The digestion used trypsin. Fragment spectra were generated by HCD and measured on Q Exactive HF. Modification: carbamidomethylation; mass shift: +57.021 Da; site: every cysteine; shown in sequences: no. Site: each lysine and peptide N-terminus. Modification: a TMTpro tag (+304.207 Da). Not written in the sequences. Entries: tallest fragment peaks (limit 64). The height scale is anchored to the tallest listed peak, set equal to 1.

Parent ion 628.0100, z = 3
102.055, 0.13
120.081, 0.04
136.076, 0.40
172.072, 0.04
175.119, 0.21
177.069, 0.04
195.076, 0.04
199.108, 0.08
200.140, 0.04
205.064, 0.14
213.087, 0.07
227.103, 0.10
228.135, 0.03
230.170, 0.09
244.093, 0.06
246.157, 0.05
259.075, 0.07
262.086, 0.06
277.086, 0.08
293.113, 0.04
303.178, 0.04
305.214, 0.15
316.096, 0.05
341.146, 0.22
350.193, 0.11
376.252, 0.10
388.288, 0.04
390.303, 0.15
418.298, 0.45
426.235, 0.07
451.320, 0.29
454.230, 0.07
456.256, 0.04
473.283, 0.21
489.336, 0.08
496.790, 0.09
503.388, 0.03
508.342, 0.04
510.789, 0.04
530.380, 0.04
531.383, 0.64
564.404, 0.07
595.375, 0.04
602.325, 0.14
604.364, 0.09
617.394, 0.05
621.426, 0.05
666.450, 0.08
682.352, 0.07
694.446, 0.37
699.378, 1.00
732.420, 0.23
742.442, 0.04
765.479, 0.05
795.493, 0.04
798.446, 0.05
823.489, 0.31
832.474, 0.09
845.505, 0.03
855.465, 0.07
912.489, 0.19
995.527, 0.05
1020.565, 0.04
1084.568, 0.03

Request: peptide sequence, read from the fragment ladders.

For the precursor at m/z 628.0100 in charge state 3+, the neutral mass is 1881.008 Da.

The y-ion series, read from the C-terminus, with a start of 19.018 (water plus a proton):
y1 175.119: +156.101 = R
y2 246.157: +71.038 = A
y4 473.283: +227.126 = perhaps A + R, or L/I + N, or Q + V (order unknown)
y5 602.325: +129.042 = E
y6 699.378: +97.053 = P
y7 798.446: +99.068 = V
y8 855.465: +57.019 = G
y9 912.489: +57.024 = G
The last y ion falls 969.53 short of MH+, which corresponds to a gap that this step does not resolve

The b ladder begins at 1.007 (a proton) and is read from the N-terminus:
b1 418.298: +417.291 = L/I with the terminal +304.21
b2 531.383: +113.085 = L/I
b3 694.446: +163.063 = Y
b4 823.489: +129.043 = E
b 1084.568: +261.079 = perhaps C(+57.02) + T, or M(+15.99) + N (order unknown)

Joining the ladders at b 823.489 and y 912.489: 147.04 = M(+15.99)

These steps get as far as LLYEM(ox)GGVPE[gap 227.126]AR, leaving the gaps open. Leu and Ile weigh the same, so both are written L.

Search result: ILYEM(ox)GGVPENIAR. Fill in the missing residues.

NI weighs 227.127, for the gap of 227.126.
Calculated mass 1880.999 Da; observed 1881.008 Da.

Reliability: 0.99
Ions assigned: 102.055 is E immonium; 136.076 is Y immonium; 175.119 is y1; 177.069 is internal M(ox)G-CO; 199.108 is internal PE-CO; 200.140 is internal NI-CO; 205.064 is internal M(ox)G; 227.103 is internal PE; 228.135 is internal NI; 244.093 is internal EN; 246.157 is y2; 259.075 is internal EM(ox)-H2O; 262.086 is internal M(ox)GG; 277.086 is internal EM(ox); 293.113 is internal YE; 305.214 is tag ion; 341.146 is internal PEN; 350.193 is y6^2; 390.303 is a1; 418.298 is b1; 454.230 is internal PENI; 456.256 is y4-NH3; 473.283 is y4; 503.388 is a2; 531.383 is b2; 602.325 is y5; 666.450 is a3; 682.352 is y6-NH3; 694.446 is b3; 699.378 is y6; 795.493 is a4; 798.446 is y7; 823.489 is b4; 855.465 is y8; 912.489 is y9; 995.527 is y10-CH4SO; 1020.565 is b7-CH4SO; 1084.568 is b7